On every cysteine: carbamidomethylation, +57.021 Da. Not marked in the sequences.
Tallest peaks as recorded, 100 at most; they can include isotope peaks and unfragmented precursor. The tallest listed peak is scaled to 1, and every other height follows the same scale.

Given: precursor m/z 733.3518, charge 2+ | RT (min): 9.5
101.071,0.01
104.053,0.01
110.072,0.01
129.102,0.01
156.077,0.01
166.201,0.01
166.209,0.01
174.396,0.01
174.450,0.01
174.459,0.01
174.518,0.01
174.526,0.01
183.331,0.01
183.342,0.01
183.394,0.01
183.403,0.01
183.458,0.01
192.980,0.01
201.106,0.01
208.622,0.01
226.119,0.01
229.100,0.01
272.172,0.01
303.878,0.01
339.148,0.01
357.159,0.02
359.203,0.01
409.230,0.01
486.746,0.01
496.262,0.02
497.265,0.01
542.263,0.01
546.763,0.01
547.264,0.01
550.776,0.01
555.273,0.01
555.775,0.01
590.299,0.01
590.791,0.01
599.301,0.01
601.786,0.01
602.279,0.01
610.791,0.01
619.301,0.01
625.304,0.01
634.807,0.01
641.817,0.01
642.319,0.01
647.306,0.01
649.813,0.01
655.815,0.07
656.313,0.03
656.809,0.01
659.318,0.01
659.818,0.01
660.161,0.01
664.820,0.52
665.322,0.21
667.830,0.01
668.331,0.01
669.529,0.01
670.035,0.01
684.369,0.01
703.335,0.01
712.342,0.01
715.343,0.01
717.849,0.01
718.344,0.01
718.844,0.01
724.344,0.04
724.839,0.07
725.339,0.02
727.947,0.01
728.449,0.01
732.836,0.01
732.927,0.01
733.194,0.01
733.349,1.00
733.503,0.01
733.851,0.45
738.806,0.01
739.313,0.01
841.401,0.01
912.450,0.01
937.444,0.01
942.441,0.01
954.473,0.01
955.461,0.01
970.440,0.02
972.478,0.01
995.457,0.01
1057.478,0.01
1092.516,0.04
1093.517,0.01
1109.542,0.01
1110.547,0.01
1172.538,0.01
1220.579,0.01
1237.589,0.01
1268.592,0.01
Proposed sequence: MPQPSSGRESPRH [confident, 99%]
Theoretical neutral mass: 1464.6892 Da; Precursor mass error: -0.1 ppm; Bonds covered: 7 of 12; Protein match: NADH dehydrogenase [ubiquinone] flavoprotein 3, mitochondrial (NDUFV3, P56181); Protein's organism: Homo sapiens; Neutral mass: 1464.689 Da
Annotation:
156.077 y1
409.230 y3
496.262 y4
625.304 y5
1109.542 y10
555.273 y10++
619.301 y11++
667.830 y12++
229.100 b2
357.159 b3
841.401 b8
970.440 b9
1057.478 b10
655.815 b12++
995.457 y9-NH3
1092.516 y10-NH3
546.763 y10-NH3++
1220.579 y11-NH3
610.791 y11-NH3++
659.318 y12-NH3++
339.148 b3-H2O
647.306 b12-NH3++
201.106 a2
942.441 a9
724.344 prec-H2O++
724.839 prec-NH3++
733.349 prec++
101.071 Imm-Q
104.053 Imm-M
110.072 Imm-H
497.265 y4 13C
547.264 y10-NH3++ 13C
555.775 y10++ 13C
656.313 b12++ 13C
656.809 b12++ 13C2
659.818 y12-NH3++ 13C
668.331 y12++ 13C
725.339 prec-NH3++ 13C
733.851 prec++ 13C
1093.517 y10-NH3 13C
1110.547 y10 13C

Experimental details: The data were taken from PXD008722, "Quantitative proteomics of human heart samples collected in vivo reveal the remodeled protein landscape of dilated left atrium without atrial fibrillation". The biological material was derived from Homo sapiens. Sample conditions: material: right atrium biopsy; clinical group: mitral valve regurgitation; fraction: 4. Protease: trypsin. MS/MS on Q Exactive, fragmentation by HCD.